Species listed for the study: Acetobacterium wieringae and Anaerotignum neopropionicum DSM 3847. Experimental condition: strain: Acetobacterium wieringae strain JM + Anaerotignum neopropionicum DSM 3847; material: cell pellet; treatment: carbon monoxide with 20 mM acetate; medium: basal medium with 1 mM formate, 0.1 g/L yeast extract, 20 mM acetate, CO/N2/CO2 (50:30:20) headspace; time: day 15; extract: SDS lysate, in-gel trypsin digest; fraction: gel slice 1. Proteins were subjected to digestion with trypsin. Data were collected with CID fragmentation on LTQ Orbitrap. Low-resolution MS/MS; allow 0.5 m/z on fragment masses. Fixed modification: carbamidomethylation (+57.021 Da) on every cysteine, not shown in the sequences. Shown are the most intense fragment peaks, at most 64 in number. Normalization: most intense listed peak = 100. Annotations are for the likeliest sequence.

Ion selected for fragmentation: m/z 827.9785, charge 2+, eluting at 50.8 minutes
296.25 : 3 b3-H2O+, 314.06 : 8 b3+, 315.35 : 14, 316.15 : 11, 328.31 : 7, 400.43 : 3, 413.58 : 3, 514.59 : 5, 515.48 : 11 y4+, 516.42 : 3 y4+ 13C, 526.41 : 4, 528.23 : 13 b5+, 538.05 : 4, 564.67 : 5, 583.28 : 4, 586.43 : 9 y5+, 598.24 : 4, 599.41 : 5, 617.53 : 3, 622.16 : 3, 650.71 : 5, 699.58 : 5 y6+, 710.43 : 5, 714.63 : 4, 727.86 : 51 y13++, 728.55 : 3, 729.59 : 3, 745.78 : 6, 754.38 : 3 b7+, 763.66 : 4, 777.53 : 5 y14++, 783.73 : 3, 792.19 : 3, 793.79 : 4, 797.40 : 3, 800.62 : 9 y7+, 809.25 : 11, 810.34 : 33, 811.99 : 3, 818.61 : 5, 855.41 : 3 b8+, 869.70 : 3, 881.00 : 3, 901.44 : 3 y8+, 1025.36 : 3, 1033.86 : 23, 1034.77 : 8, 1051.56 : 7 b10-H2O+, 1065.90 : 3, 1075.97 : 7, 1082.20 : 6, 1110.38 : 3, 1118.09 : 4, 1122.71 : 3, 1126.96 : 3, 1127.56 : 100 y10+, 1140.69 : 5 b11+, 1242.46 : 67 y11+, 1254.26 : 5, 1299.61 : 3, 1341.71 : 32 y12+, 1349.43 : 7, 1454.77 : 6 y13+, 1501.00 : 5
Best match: TVIVDPETTLANLIR, probability 99%
Formula: C73H127N19O24
Precursor mass error: +7.4 ppm
Bonds covered: 10 of 14
Neutral mass: 1653.942 Da